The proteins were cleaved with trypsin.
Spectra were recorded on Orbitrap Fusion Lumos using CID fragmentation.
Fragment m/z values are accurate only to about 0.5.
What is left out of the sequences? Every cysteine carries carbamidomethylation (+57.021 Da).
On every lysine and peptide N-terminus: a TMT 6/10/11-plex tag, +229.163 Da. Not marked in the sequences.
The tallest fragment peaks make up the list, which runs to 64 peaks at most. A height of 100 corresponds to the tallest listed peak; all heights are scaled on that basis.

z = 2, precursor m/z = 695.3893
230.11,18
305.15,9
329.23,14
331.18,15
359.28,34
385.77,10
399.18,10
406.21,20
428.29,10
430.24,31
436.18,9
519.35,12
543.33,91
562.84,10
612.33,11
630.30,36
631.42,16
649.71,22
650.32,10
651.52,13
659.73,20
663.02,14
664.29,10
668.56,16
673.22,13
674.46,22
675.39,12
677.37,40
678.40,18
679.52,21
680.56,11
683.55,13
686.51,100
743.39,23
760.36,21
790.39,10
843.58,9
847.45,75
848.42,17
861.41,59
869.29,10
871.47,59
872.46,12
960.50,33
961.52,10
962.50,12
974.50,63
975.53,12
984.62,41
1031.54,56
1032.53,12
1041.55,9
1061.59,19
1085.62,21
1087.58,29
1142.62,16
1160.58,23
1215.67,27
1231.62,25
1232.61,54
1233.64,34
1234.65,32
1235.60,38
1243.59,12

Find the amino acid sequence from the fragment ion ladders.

The 2+ precursor ion, m/z 695.3893, has neutral mass 1388.764 Da.

Reading from the C-terminal end, the y series starts at water plus a proton (19.018):
y 760.36: +741.34 = an unresolved gap
y 847.45: +87.09 = S
y 960.50: +113.05 = L/I
y 1031.54: +71.04 = A
From the final y ion to the full peptide (MH+): 358.23 = E with the terminal +229.16

The b ladder begins at 1.007 (a proton) and is read from the N-terminus:
b1 359.28: +358.27 = E with the terminal +229.16
b2 430.24: +70.96 = A
b3 543.33: +113.09 = L/I
b4 630.30: +86.97 = S
b5 790.39: +160.09 = C(+57.02)
b6 861.41: +71.02 = A
b7 974.50: +113.09 = L/I
b8 1087.58: +113.08 = L/I
b9 1215.67: +128.09 = Q
From the end of the b ladder to the whole peptide (MH+, less water): 156.09 = R

The peptide EALSCAILQR is the match, with a theoretical mass of 1388.765 Da. Caveat: nothing in these steps tells L from I.

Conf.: near certain
Ions assigned:
mz,ion
686.51,precursor-H2O 2+
543.33,b3
847.45,y7
974.50,b7
861.41,b6
1031.54,y9
630.30,b4
359.28,b1
960.50,y8
430.24,b2
1087.58,b8
1215.67,b9
743.39,y6-NH3
760.36,y6
848.42,y7 isotope
631.42,b4 isotope
331.18,a1
975.53,b7 isotope
1032.53,y9 isotope
612.33,b4-H2O
790.39,b5
961.52,y8 isotope
399.18,y3-NH3